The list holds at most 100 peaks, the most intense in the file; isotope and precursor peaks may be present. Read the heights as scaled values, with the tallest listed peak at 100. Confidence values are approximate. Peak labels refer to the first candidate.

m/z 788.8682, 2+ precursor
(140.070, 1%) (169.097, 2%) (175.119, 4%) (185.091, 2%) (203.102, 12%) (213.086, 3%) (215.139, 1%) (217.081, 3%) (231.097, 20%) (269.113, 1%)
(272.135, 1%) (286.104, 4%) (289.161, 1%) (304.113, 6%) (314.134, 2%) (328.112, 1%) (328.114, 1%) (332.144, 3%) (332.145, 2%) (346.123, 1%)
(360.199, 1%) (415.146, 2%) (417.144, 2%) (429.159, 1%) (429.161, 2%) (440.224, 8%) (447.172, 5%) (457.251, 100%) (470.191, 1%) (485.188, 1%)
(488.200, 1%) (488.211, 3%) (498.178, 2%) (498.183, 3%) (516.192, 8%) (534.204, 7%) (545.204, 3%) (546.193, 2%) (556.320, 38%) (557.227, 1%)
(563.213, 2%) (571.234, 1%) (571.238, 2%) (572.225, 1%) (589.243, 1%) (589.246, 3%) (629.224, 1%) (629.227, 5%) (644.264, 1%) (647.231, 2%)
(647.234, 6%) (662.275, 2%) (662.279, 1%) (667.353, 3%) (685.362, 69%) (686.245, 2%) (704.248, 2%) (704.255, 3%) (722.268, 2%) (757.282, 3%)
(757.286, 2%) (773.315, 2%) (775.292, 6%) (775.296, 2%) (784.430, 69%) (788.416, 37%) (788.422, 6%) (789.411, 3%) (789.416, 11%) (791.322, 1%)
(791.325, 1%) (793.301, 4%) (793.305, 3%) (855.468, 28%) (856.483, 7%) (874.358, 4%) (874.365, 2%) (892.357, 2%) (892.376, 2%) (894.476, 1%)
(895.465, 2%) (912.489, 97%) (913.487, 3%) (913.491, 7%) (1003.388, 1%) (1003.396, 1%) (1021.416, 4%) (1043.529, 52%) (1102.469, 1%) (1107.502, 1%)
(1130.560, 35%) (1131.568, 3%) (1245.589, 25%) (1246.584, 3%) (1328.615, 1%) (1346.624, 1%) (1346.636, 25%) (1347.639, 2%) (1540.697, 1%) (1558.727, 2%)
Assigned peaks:
  175.119 y(1) +R
  289.161 y(2) +N
  360.199 y(3) +A
  457.251 y(4) +P
  556.320 y(5) +V
  685.362 y(6) +E
  784.430 y(7) +V
  855.468 y(8) +A
  912.489 y(9) +G
  1043.529 y(10) +M
  1130.560 y(11) +S
  1245.589 y(12) +D
  1346.636 y(13) +T
  231.097 b(2) +TE
  332.145 b(3) +T
  447.172 b(4) +D
  534.204 b(5) +S
  722.268 b(7) +MG
  793.305 b(8) +A
  892.376 b(9) +V
  1021.416 b(10) +E
  272.135 y(2)-NH3
  440.224 y(4)-NH3
  667.353 y(6)-H2O
  894.476 y(9)-H2O
  895.465 y(9)-NH3
  1328.615 y(13)-H2O
  213.086 b(2)-H2O
  314.134 b(3)-H2O
  429.161 b(4)-H2O
  516.192 b(5)-H2O
  647.234 b(6)-H2O
  704.255 b(7)-H2O
  775.292 b(8)-H2O
  874.358 b(9)-H2O
  1003.396 b(10)-H2O
  1102.469 b(11)-H2O
  203.102 a(2)
  169.097 internal PA
  217.081 internal TD
  286.104 internal TDS-H2O
  304.113 internal TDS
  328.114 internal ETD-H2O
  346.123 internal ETD
  913.487 y(9) iso1
  913.491 y(9) iso1
  1131.568 y(11) iso1
  1246.584 y(12) iso1
  1347.639 y(13) iso1
Peptide: TETDSMGAVEVPANR
ID confidence: 99%
Chemical formula: C63H105N19O26S | Calculated mass: 1575.7199 Da | Matched intensity: 82% | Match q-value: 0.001 | Protein match: Fumarate hydratase class II (fumC, A0A857A616) | Residues: 7-21 | Protein's organism: Schaalia odontolytica | Neutral mass: 1575.722 Da | Residues the ladder does not order: T1-E2

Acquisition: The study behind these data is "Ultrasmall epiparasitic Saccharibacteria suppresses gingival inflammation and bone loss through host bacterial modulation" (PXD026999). This sample is of Schaalia odontolytica origin. Experimental condition: material: cell wall; medium: brain heart infusion (BHI) broth; time: 24 h growth; extract: mutanolysin-released cell wall proteins. The proteins were cleaved with trypsin. Measurements were performed with Orbitrap Fusion as the instrument.